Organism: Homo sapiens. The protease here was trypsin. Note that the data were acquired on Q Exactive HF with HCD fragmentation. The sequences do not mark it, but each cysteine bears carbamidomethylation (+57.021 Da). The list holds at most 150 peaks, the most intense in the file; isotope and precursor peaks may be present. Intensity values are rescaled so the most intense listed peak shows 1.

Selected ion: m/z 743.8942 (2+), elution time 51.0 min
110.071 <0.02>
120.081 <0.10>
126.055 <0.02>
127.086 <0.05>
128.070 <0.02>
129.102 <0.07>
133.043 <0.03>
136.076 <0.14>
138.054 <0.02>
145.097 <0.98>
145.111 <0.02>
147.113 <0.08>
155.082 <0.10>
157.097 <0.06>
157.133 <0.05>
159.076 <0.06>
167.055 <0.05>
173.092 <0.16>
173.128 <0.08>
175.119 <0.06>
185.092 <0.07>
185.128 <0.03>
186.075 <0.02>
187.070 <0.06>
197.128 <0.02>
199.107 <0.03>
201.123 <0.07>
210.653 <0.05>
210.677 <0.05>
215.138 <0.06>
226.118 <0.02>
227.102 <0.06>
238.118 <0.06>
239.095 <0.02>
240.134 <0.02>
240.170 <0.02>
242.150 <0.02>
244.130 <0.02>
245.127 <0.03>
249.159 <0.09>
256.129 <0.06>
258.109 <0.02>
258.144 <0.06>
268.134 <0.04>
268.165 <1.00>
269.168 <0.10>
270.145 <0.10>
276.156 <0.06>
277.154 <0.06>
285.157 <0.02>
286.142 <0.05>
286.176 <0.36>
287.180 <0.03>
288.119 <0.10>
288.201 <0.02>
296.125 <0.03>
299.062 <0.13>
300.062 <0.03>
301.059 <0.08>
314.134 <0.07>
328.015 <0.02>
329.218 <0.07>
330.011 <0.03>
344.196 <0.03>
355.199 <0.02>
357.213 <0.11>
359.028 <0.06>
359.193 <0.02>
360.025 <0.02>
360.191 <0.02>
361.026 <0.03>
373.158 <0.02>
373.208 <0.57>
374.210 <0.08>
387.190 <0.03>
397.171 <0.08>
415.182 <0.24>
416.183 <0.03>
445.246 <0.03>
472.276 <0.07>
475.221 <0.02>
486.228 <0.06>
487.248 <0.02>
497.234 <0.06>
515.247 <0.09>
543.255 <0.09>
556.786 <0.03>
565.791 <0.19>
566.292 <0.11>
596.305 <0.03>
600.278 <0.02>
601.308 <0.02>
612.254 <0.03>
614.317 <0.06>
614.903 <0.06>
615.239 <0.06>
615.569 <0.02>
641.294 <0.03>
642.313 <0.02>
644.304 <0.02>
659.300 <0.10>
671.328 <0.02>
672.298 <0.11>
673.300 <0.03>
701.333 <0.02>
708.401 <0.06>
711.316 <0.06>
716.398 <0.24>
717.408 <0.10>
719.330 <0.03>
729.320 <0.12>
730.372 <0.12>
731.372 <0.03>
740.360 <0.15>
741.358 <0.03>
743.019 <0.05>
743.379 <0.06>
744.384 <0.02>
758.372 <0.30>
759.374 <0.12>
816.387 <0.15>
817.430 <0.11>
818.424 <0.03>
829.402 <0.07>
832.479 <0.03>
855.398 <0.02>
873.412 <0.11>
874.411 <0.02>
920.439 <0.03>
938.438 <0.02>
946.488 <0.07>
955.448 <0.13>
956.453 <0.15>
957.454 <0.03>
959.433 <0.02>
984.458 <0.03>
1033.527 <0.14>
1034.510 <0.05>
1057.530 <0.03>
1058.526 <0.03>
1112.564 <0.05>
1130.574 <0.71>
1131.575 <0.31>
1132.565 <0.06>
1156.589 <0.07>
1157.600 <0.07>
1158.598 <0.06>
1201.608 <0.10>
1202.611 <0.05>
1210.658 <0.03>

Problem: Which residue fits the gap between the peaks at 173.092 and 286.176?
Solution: That is a gap of 113.084, so it matches leucine or isoleucine (L/I) (residue mass 113.084).

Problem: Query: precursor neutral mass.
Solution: 1485.774 Da, which is the difference m/z − 1.00728 multiplied by 2.

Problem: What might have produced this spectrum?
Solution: ATLAPSETPFVPQ(+0.98)K (99%)

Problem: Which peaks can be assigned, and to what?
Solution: 147.113 y1; 276.156 y2; 373.208 y3; 472.276 y4; 716.398 y6; 946.488 y8; 1033.527 y9; 1130.574 y10; 565.791 y10(2+); 1201.608 y11; 601.308 y11(2+); 173.092 b2; 286.176 b3; 357.213 b4; 129.102 y1-18; 258.144 y2-18; 355.199 y3-18; 1112.564 y10-18; 556.786 y10-18(2+); 155.082 b2-18; 268.165 b3-18; 145.097 a2; 329.218 a4; 157.097 int. PS-28; 157.133 int. LA-28; 185.092 int. PS; 185.128 int. LA; 197.128 int. VP; 199.107 int. TP; 215.138 int. TL; 227.102 int. PQ(+0.98); 238.118 int. APS-18; 245.127 int. PF; 256.129 int. APS; 296.125 int. PSE-18; 314.134 int. PSE; 344.196 int. PFV; 415.182 int. PSET; 445.246 int. TPFV; 475.221 int. ETPF; 659.300 int. PSETPF; 120.081 imm(F); 269.168 b3-18+i; 287.180 b3+i; 374.210 y3+i; 416.183 int. PSET+i; 566.292 y10(2+)+i; 717.408 y6+i; 1131.575 y10+i; 1202.611 y11+i

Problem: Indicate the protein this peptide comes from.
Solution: Target of Nesh-SH3 (ABI3BP, Q7Z7G0), residues 424 to 437.

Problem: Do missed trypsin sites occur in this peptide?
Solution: None were missed.

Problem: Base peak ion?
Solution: Identity of m/z 268.165: b3-18 - the first 3 residues (ATL), charge 1+ after loss of water.

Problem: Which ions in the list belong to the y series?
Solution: y1, y2, y3, y4, y6, y8, y9, y10 and y11.